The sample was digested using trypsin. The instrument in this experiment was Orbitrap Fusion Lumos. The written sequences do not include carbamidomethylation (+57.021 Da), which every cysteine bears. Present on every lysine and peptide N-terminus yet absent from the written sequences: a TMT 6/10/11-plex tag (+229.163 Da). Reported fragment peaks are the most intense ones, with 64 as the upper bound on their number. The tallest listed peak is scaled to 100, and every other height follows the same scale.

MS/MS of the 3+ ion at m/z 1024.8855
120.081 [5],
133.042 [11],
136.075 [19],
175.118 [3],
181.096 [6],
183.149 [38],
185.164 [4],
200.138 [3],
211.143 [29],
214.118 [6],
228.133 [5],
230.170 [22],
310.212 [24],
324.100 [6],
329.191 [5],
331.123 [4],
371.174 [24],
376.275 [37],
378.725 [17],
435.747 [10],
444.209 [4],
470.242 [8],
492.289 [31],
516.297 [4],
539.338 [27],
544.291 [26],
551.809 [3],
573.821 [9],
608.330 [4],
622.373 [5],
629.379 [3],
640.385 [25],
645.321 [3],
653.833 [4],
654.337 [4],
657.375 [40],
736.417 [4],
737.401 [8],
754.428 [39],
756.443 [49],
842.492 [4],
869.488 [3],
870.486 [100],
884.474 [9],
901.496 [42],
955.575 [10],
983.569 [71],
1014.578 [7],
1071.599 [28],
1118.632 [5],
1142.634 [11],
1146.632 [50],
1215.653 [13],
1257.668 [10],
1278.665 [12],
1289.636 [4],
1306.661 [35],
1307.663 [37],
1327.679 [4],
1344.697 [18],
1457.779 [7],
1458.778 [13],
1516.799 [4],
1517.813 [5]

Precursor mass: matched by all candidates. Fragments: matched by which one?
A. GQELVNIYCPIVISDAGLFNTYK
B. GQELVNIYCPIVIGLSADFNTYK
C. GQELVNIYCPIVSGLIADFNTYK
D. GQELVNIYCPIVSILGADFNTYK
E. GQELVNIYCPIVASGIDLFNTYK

GQELVNIYCPIVISDAGLFNTYK, option A. Ion types: b and y; matched: 19 for A, 15 for B, 14 for C, 15 for D and 15 for E.

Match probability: 0.99
Explained peaks: 376.275 is y1 +K; 539.338 is y2 +Y; 640.385 is y3 +T; 754.428 is y4 +N; 901.496 is y5 +F; 1014.578 is y6 +L; 1071.599 is y7 +G; 1142.634 is y8 +A; 1257.668 is y9 +D; 1344.697 is y10 +S; 1457.779 is y11 +I; 544.291 is b3 +GQE; 657.375 is b4 +L; 756.443 is b5 +V; 870.486 is b6 +N; 983.569 is b7 +I; 1146.632 is b8 +Y; 1306.661 is b9 +C; 1516.799 is b11 +PI; 622.373 is y3-H2O; 736.417 is y4-H2O; 737.401 is y4-NH3; 884.474 is y5-NH3; 1327.679 is y10-NH3; 1289.636 is b9-NH3; 516.297 is a3; 629.379 is a4; 842.492 is a6; 955.575 is a7; 1118.632 is a8; 1278.665 is a9; 183.149 is int. PI-CO; 200.138 is int. NI-CO; 211.143 is int. PI; 214.118 is int. VN; 228.133 is int. NI; 310.212 is int. PIV; 324.100 is int. YC; 331.123 is int. SDAG; 371.174 is int. CPI; 470.242 is int. CPIV; 120.081 is immonium F; 133.042 is immonium C(cam); 136.075 is immonium Y; 230.170 is cleaved tag; 1307.663 is b9+i; 1517.813 is b11+i